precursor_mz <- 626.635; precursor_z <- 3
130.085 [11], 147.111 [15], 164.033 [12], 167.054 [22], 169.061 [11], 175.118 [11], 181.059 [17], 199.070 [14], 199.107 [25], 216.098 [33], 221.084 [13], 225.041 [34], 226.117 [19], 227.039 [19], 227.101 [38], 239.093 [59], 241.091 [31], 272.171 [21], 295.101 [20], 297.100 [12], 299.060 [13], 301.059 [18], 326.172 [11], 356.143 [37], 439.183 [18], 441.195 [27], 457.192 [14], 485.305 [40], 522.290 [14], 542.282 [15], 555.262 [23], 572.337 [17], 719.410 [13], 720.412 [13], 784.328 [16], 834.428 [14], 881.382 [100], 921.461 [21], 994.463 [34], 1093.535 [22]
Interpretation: SQPEETLVLPNDEHNR
Match probability: 90%
Elemental formula: C78H124N24O30
Calculated monoisotopic mass: 1876.8915 Da
Explained intensity: 36%
Cleavages seen: 7 of 15
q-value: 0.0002
Source protein: Putative Mercuric reductase (NITMOv2_1011, A0A0K2G917)
Residues: 2-17
Protein's organism: Nitrospira moscoviensis
Measured neutral mass: 1876.883 Da
Marked peaks: y1 = 175.12 | y4 = 555.26 | y6 = 784.33 | y7 = 881.38 | y7(2+) = 441.20 | y8 = 994.46 | y9 = 1093.54 | b2 = 216.10 | b2-17 = 199.07 | internal-PEE = 356.14 | internal-PEET = 457.19

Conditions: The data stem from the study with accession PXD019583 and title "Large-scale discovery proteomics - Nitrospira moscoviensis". Species: Nitrospira moscoviensis. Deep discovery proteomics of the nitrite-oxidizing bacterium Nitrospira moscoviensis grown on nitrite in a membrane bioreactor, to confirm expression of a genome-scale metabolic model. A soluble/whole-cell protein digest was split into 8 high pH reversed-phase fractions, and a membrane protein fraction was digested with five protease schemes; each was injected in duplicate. Enzyme used for proteolysis: trypsin. Data were collected on Q Exactive.